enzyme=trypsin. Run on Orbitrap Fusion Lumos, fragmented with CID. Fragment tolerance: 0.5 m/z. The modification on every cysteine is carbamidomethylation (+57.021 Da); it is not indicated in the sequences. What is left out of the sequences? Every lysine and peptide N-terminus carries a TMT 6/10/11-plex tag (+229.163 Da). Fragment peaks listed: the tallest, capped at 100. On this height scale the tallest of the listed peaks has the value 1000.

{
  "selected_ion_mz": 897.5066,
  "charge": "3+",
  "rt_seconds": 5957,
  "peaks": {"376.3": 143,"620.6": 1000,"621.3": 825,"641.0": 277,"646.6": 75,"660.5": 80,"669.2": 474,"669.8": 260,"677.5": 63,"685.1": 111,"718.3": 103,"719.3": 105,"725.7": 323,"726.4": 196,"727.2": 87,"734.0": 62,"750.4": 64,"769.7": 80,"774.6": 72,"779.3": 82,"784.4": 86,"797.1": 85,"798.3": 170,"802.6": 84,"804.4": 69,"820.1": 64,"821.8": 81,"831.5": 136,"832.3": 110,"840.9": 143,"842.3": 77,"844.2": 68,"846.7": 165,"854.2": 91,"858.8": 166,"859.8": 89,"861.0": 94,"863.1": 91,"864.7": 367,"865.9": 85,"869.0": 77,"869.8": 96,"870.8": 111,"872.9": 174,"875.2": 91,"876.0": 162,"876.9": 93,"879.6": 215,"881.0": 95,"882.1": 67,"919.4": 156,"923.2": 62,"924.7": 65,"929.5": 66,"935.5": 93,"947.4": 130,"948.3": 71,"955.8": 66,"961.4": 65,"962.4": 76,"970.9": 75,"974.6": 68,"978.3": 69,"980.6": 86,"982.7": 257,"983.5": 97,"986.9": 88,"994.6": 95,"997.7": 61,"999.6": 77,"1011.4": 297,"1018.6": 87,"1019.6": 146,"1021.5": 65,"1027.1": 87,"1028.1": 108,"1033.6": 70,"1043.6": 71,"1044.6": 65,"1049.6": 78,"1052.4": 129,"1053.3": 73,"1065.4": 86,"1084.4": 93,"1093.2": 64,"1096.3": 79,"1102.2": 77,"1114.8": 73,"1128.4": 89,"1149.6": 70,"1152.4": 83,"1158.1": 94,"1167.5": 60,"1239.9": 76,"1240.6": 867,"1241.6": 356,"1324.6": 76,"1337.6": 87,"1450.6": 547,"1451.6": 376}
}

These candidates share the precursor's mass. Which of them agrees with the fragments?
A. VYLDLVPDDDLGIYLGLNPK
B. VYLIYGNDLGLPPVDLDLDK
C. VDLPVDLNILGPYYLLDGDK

Option: B; peptide: VYLIYGNDLGLPPVDLDLDK. How many b and y ions match? 7 for A, 16 for B and 5 for C.

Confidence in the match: 99%
Peak labels: y1 at 376.3, y9++ at 621.3, b10-H2O++ at 660.5, b10++ at 669.2, y10++ at 677.5, b4 at 718.3, y4 at 719.3, b11++ at 725.7, b12++ at 774.6, y13++ at 820.1, b14++ at 872.9, y6 at 947.4, y6 isotope at 948.3, y16++ or b16++ at 986.9, y17++ at 1043.6, b7 at 1052.4, b7 isotope at 1053.3, b19++ at 1158.1, b8 at 1167.5, y9 at 1240.6, y9 isotope at 1241.6, b10 at 1337.6, b11 at 1450.6, b11 isotope at 1451.6